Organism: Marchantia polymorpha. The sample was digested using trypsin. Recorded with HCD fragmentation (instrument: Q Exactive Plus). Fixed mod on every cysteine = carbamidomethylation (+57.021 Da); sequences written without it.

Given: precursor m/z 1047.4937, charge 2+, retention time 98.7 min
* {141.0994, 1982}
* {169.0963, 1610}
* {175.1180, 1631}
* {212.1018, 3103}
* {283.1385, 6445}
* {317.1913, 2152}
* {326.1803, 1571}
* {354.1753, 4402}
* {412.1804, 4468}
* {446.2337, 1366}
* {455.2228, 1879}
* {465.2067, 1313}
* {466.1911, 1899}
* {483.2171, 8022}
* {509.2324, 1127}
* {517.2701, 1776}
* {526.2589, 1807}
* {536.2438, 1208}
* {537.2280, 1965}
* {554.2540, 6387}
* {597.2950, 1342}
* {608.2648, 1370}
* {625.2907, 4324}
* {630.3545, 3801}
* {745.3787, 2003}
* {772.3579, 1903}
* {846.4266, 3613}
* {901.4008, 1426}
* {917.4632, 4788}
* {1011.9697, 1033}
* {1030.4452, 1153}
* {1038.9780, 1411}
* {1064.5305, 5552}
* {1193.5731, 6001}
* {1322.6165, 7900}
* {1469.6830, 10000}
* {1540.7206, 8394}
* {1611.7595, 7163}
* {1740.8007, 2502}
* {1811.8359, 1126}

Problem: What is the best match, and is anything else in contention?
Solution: APNAEAAFEEFATDLAEAAR
Chance of being right: 99%

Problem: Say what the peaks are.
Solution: a2 = 141.0994; b2 = 169.0963; y1 = 175.1180; internal PN = 212.1018; b3 = 283.1385; y3 = 317.1913; a4 = 326.1803; b4 = 354.1753; internal PNAE = 412.1804; y4 = 446.2337; a5 = 455.2228; b5-H2O = 465.2067; b5-NH3 = 466.1911; b5 = 483.2171; y5 = 517.2701; a6 = 526.2589; b6-H2O = 536.2438; b6-NH3 = 537.2280; b6 = 554.2540; y11^2 = 597.2950; b7-NH3 = 608.2648; b7 = 625.2907; y6 = 630.3545; y7 = 745.3787; b8 = 772.3579; y8 = 846.4266; b9 = 901.4008; y9 = 917.4632; y19^2 = 1011.9697; b10 = 1030.4452; p-NH3^2 = 1038.9780; y10 = 1064.5305; y11 = 1193.5731; y12 = 1322.6165; y13 = 1469.6830; y14 = 1540.7206; y15 = 1611.7595; y16 = 1740.8007; y17 = 1811.8359

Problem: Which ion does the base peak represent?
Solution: For m/z 1469.6830, the assignment is y13: the last 13 residues (FEEFATDLAEAAR), charge 1+.

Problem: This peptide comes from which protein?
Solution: Acyl-coenzyme A oxidase (AXG93_2090s1070, A0A176W9Z7), residues 523 to 542 (not unique: other genes encoding it, 1).

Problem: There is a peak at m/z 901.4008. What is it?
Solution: Peak at m/z 901.4008, assigned b9: the first 9 residues (APNAEAAFE), charge 1+.

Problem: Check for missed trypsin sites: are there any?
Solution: None were missed.